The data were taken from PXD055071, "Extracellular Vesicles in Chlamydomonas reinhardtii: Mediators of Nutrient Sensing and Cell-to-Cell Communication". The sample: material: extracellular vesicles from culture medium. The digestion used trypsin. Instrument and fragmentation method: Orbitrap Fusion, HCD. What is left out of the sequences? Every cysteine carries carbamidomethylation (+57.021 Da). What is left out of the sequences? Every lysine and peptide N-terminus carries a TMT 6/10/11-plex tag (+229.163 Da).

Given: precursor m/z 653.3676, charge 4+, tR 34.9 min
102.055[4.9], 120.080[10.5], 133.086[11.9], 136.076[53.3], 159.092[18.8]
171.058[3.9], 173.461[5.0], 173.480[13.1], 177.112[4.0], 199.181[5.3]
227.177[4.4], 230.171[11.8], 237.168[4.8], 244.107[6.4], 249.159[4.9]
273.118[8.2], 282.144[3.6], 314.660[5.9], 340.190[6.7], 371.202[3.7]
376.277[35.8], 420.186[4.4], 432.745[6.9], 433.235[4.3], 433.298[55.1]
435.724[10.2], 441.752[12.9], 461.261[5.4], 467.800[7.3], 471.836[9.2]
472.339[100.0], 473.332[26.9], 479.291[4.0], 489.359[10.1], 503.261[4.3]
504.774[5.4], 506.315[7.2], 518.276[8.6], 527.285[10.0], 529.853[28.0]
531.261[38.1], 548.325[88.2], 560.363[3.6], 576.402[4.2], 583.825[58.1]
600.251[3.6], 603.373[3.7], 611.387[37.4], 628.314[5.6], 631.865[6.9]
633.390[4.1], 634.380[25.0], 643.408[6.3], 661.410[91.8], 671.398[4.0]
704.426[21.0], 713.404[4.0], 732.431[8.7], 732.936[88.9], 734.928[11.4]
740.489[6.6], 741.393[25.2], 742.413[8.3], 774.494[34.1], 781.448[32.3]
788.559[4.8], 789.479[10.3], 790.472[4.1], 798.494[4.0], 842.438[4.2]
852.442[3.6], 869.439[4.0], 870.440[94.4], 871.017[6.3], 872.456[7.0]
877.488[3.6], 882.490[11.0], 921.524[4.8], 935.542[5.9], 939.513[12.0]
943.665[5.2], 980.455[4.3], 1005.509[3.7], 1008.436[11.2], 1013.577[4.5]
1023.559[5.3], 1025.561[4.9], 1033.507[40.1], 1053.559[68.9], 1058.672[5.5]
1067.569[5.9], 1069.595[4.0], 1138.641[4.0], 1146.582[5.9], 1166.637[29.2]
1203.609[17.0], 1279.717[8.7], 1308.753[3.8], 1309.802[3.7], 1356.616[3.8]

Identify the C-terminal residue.
Lysine, symbol K.

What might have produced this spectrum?
DGEPLEYLGWYDPLKK
Probability: 98%

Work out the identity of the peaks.
376.277 is y1+ | 943.665 is y4+ | 472.339 is y4++ | 529.853 is y5++ | 611.387 is y6++ | 704.426 is y7++ | 732.936 is y8++ | 789.479 is y9++ | 871.017 is y10++ | 935.542 is y11++ | 531.261 is b3+ | 628.314 is b4+ | 741.393 is b5+ | 870.440 is b6+ | 1033.507 is b7+ | 1146.582 is b8+ | 1203.609 is b9+ | 852.442 is b6-H2O+ | 503.261 is a3+ | 713.404 is a5+ | 1005.509 is a7+ | 244.107 is internal-GW | 340.190 is internal-EPL | 102.055 is imm(E) | 136.076 is imm(Y) | 159.092 is imm(W) | 230.171 is intact tag

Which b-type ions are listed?
b3, b4, b5, b6, b7, b8 and b9.

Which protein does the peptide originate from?
30S ribosomal protein S16, chloroplastic (CHLRE_12g494450v5, A8JDN8), residues 64 to 79.